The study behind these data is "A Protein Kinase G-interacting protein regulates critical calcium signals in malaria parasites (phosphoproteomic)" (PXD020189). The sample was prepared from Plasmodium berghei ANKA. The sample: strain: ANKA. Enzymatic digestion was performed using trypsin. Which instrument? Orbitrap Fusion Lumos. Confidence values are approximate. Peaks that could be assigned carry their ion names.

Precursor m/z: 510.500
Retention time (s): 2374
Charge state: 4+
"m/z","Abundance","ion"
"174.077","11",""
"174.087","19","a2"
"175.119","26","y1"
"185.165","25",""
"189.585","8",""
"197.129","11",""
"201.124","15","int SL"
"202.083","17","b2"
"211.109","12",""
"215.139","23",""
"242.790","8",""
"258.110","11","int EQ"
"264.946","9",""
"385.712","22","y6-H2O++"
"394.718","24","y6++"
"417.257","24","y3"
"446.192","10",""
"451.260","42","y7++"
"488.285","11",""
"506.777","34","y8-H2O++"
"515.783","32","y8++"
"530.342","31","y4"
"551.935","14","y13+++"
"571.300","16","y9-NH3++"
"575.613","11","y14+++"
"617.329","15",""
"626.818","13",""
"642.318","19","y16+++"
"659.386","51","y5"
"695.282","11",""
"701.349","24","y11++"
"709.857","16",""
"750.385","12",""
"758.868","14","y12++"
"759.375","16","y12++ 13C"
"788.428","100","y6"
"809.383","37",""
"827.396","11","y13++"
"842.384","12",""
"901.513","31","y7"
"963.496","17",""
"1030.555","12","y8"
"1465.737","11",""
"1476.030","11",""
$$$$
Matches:
1. NSLAHN(deam)NEQEIEELNKR (80%)
2. NSLAHNN(deam)EQEIEELNKR (15%)
Positional isomers that this scan does not fully resolve.
Protein match: FACT complex subunit (PBANKA_1232200, A0A509ANT9); Organism: Plasmodium berghei; Observed mass: 2037.971 Da